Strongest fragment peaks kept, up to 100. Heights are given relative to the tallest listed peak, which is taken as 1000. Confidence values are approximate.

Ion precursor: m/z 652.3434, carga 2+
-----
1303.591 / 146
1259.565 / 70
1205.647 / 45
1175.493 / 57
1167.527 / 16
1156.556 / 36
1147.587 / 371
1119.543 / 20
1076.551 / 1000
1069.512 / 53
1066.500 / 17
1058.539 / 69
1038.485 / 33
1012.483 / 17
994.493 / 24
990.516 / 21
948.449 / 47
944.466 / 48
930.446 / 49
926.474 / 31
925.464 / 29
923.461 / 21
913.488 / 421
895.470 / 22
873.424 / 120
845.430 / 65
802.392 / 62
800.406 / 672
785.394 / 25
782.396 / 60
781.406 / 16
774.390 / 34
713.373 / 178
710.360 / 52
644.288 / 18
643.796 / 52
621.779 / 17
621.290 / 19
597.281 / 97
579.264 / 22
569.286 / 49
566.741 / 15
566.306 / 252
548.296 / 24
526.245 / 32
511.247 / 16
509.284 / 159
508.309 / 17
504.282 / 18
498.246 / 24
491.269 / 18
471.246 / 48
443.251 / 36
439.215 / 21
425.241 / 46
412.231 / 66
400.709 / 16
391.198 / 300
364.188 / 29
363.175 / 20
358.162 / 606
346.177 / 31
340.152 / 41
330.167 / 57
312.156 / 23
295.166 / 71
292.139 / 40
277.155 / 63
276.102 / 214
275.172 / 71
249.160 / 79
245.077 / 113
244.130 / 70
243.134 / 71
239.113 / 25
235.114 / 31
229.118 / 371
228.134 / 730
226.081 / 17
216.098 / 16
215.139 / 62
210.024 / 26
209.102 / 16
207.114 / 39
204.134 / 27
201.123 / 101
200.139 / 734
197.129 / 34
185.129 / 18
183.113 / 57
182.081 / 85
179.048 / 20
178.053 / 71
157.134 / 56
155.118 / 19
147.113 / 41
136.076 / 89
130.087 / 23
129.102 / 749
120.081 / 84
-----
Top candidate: (cam)-VAYISFGPHAGK, probability 80% / none of these, probability 20%
Labelled peaks:
mz,ion
120.081,Imm-F
129.102,a1+
130.087,y1-NH3+
136.076,Imm-Y
147.113,y1+
183.113,int IS-H2O
200.139,a2+
201.123,int IS
204.134,y2+
209.102,int HA
228.134,b2+
249.160,int YI-CO
275.172,y3+
277.155,int YI
292.139,int GPH
346.177,int YIS-H2O
363.175,int GPHA
364.188,int YIS
391.198,b3+
400.709,y8++
412.231,y4+
504.282,b4+
509.284,y5+
566.306,y6+
713.373,y7+
782.396,y8-H2O+
800.406,y8+
895.470,y9-H2O+
913.488,y9+
1058.539,y10-H2O+
1076.551,y10+
1147.587,y11+

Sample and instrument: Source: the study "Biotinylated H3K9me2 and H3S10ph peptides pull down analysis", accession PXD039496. Sample species: Mus musculus. Recorded for this sample: strain: EGFP-SSC cell line; material: spermatogonial stem cell lysate; time: 48 h differentiation co-culture; extract: biotin-streptavidin peptide pull-down, on-bead digest. Protease used: trypsin. Measured on Orbitrap Fusion Lumos. Processing: isotope clusters collapsed and converted to charge 1; other peaks left as measured.